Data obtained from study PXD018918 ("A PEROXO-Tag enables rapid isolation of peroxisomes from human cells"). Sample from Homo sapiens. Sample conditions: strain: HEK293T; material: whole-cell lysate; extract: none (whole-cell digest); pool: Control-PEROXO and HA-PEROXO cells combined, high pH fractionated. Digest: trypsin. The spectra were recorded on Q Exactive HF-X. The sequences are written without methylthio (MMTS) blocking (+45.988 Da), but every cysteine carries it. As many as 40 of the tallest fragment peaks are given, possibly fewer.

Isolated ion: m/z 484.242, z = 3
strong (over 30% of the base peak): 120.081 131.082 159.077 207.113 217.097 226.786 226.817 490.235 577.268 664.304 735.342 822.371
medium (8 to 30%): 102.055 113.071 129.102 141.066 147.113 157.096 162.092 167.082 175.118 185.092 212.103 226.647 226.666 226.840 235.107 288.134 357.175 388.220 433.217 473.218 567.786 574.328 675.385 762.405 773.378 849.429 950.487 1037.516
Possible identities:
1) ASASPSTSSTSSRPK, near certain, 99%
Elemental formula: C57H99N19O25
Matched intensity: 28%
Cleavages seen: 9 of 14
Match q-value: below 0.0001
Neutral mass: 1449.704 Da
Order not shown by the fragments: A1-S2, A3-S4, S11-P14
Assignments: y1-H2O+ (129.102), a2+ (131.082), b2-H2O+ (141.066), y1+ (147.113), b2+ (159.077), b3-H2O+ (212.103), y11++ (567.786), y5+ (574.328), y6+ (675.385), y7+ (762.405), y8+ (849.429), y9+ (950.487), y10+ (1037.516)